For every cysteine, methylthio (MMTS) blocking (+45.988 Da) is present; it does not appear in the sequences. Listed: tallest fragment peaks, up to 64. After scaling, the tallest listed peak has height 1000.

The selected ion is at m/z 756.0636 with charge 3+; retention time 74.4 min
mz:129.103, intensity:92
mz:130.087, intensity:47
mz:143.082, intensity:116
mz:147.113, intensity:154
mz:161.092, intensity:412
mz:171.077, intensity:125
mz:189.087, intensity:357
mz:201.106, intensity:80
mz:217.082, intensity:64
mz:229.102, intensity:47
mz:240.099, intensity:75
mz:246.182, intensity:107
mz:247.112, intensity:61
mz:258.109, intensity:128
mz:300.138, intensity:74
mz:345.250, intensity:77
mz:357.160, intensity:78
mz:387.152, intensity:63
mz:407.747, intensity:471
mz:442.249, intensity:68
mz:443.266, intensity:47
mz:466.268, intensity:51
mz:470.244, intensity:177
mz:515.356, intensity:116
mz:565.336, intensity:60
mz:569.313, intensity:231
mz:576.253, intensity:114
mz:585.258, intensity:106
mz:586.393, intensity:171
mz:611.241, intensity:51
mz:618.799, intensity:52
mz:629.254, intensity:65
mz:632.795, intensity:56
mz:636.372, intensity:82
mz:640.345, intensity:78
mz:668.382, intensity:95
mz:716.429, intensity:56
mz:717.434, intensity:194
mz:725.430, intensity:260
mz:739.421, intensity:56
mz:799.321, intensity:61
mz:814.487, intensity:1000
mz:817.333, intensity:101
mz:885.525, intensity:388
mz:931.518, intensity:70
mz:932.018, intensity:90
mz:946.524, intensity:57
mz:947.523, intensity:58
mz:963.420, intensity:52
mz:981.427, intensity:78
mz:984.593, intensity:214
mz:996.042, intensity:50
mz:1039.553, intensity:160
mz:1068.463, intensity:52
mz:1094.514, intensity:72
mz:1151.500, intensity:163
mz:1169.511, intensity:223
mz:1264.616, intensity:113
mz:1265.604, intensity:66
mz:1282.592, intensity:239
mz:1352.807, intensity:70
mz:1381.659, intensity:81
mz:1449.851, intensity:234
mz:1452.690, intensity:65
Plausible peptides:
- TSSETSSHPPGTIVAPMAGLVVK: 99%
Modified residues: none
Chemical formula: C98H164N26O33S
Theoretical neutral mass: 2265.1675 Da
Explained intensity: 85%
Measured neutral mass: 2265.169 Da
Order taken from the database: T1-S2, T5-H8, P10-G11, G19-L20
Annotation:
mz:129.103, intensity:92, ann:y1-H2O+
mz:130.087, intensity:47, ann:y1-NH3+
mz:143.082, intensity:116, ann:none
mz:147.113, intensity:154, ann:y1+
mz:161.092, intensity:412, ann:a2+
mz:171.077, intensity:125, ann:b2-H2O+
mz:189.087, intensity:357, ann:b2+
mz:201.106, intensity:80, ann:internal-PM-CO
mz:217.082, intensity:64, ann:internal-SE
mz:229.102, intensity:47, ann:internal-PM
mz:240.099, intensity:75, ann:none
mz:246.182, intensity:107, ann:y2+
mz:247.112, intensity:61, ann:none
mz:258.109, intensity:128, ann:b3-H2O+
mz:300.138, intensity:74, ann:internal-APM
mz:345.250, intensity:77, ann:y3+
mz:357.160, intensity:78, ann:internal-PMAG
mz:387.152, intensity:63, ann:b4-H2O+
mz:407.747, intensity:471, ann:y8++
mz:442.249, intensity:68, ann:none
mz:443.266, intensity:47, ann:y9++
mz:466.268, intensity:51, ann:internal-PPGTI
mz:470.244, intensity:177, ann:internal-PMAGL
mz:515.356, intensity:116, ann:y5+
mz:565.336, intensity:60, ann:internal-PPGTIV
mz:569.313, intensity:231, ann:internal-PMAGLV
mz:576.253, intensity:114, ann:b12-H2O++
mz:585.258, intensity:106, ann:b12++
mz:586.393, intensity:171, ann:y6+
mz:611.241, intensity:51, ann:none
mz:618.799, intensity:52, ann:none
mz:629.254, intensity:65, ann:none
mz:632.795, intensity:56, ann:b13-H2O++
mz:636.372, intensity:82, ann:none
mz:640.345, intensity:78, ann:none
mz:668.382, intensity:95, ann:none
mz:716.429, intensity:56, ann:y15-H2O++
mz:717.434, intensity:194, ann:y7+
mz:725.430, intensity:260, ann:y15++
mz:739.421, intensity:56, ann:none
mz:799.321, intensity:61, ann:b8-H2O+
mz:814.487, intensity:1000, ann:y8+
mz:817.333, intensity:101, ann:b8+
mz:885.525, intensity:388, ann:y9+
mz:931.518, intensity:70, ann:y19++
mz:932.018, intensity:90, ann:y19++ iso1
mz:946.524, intensity:57, ann:none
mz:947.523, intensity:58, ann:none
mz:963.420, intensity:52, ann:none
mz:981.427, intensity:78, ann:none
mz:984.593, intensity:214, ann:y10+
mz:996.042, intensity:50, ann:y20++
mz:1039.553, intensity:160, ann:y21++
mz:1068.463, intensity:52, ann:b11+
mz:1094.514, intensity:72, ann:none
mz:1151.500, intensity:163, ann:b12-H2O+
mz:1169.511, intensity:223, ann:b12+
mz:1264.616, intensity:113, ann:none
mz:1265.604, intensity:66, ann:none
mz:1282.592, intensity:239, ann:b13+
mz:1352.807, intensity:70, ann:y14+
mz:1381.659, intensity:81, ann:b14+
mz:1449.851, intensity:234, ann:y15+
mz:1452.690, intensity:65, ann:b15+

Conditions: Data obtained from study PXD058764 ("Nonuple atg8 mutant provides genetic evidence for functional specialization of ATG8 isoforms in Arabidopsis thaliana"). The biological material was derived from Arabidopsis thaliana. Conditions of this sample: strain: Col-0; material: seedlings, 7-day-old; extract: streptavidin pull-down of biotinylated proteins, on-bead trypsin digest. Enzyme: trypsin. MS/MS on Orbitrap Exploris 480, fragmentation by HCD.